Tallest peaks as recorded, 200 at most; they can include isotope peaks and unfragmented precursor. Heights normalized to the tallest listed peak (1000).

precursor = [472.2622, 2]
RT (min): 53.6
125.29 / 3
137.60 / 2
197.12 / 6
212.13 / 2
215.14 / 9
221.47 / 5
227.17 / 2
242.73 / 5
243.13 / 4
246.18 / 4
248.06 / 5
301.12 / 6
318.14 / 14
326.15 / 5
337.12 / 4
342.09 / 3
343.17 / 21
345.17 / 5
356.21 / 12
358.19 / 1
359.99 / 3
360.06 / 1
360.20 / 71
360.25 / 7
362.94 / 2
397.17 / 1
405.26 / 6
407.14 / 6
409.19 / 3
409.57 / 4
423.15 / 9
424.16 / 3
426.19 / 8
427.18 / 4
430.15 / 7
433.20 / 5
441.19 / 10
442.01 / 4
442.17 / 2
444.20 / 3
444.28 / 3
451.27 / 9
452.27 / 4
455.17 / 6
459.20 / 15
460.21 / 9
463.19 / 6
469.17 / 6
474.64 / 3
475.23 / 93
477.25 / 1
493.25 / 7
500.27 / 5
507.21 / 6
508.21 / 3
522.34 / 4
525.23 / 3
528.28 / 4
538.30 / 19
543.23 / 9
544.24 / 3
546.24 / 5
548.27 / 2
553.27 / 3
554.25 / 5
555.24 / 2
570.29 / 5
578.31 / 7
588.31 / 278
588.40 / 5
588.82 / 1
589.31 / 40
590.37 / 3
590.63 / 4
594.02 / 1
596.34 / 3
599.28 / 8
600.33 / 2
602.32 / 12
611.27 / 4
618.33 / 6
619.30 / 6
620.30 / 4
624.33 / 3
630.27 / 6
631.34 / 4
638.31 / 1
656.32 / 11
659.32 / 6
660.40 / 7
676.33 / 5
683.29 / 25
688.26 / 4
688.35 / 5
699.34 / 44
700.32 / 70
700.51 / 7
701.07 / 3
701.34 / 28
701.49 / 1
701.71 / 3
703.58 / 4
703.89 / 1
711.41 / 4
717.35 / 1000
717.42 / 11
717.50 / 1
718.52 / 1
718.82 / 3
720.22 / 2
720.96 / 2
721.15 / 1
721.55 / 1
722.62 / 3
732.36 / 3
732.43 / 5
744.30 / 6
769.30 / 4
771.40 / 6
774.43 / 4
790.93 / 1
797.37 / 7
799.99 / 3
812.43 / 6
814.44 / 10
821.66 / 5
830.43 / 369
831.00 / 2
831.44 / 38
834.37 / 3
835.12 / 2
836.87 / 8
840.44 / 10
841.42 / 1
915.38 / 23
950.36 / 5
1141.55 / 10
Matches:
* IIEIEGNR: 99%
PTMs: none
Theoretical neutral mass: 942.5134 Da
Error: -3.8 ppm
Explained intensity: 73%
Bonds covered: 4 of 7
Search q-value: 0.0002
Protein match: Filensin (BFSP1, Q12934)
Organism: Homo sapiens
Observed mass: 942.510 Da
Order taken from the database: E5-R8
Labelled peaks:
* 717.35 = y6
* 830.43 = y7
* 588.31 = y5
* 475.23 = y4
* 700.32 = y6-NH3
* 699.34 = y6-H2O
* 589.31 = y5 M+1
* 831.44 = y7 M+1
* 356.21 = b3
* 215.14 = int IE-CO
* 812.43 = y7-H2O
* 570.29 = y5-H2O
* 243.13 = int IE
* 227.17 = b2

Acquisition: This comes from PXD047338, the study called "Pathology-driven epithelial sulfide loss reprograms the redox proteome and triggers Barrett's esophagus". The biological material was derived from Homo sapiens. Conditions of this sample: material: esophageal biopsy. enzyme=trypsin. Spectra from timsTOF Pro 2.